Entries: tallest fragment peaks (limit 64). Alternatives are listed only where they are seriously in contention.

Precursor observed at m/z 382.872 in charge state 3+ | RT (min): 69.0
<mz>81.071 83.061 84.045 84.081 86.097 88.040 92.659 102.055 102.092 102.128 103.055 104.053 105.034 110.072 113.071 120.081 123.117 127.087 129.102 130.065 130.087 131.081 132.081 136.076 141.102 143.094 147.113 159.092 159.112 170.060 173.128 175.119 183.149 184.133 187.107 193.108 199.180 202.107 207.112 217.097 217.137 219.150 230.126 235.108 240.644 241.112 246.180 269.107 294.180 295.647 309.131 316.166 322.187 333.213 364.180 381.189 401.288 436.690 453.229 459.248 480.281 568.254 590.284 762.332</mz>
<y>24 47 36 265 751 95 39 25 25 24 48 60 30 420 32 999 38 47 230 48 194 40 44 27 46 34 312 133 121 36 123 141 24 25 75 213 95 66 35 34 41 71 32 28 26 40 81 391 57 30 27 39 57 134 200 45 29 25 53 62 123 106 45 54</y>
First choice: HMLADVFSVK, probability 0.99
Molecular formula: C52H83N13O14S | Monoisotopic mass: 1145.5903 Da | Share of listed intensity explained: 69% | Bond coverage: 7 of 9 | Residues the ladder does not order: H1-M2, L3-A4
Marked peaks: 84.081 (K-NH3 immonium), 86.097 (L/I immonium), 88.040 (D immonium), 104.053 (M immonium), 110.072 (H immonium), 120.081 (F immonium), 129.102 (y1-H2O+), 130.087 (y1-NH3+), 147.113 (y1+), 159.112 (internal SV-CO), 187.107 (internal SV), 207.112 (internal FS-CO), 217.097 (internal FS-H2O), 235.108 (internal FS), 240.644 (y4++), 241.112 (a2+), 246.180 (y2+), 269.107 (b2+), 333.213 (y3+), 364.180 (b3-H2O+), 453.229 (b4+), 480.281 (y4+), 568.254 (b5+)

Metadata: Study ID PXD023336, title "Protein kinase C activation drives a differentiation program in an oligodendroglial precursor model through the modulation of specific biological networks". Derived from Homo sapiens. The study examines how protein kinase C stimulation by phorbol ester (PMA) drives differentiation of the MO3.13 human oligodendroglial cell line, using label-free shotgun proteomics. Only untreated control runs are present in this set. Sample conditions: strain: MO3.13 oligodendroglial cell line; material: cells; treatment: untreated control; medium: DMEM high glucose with 10% FBS. The protein sample was treated with trypsin for digestion. Instrument: Q Exactive; fragmentation: HCD.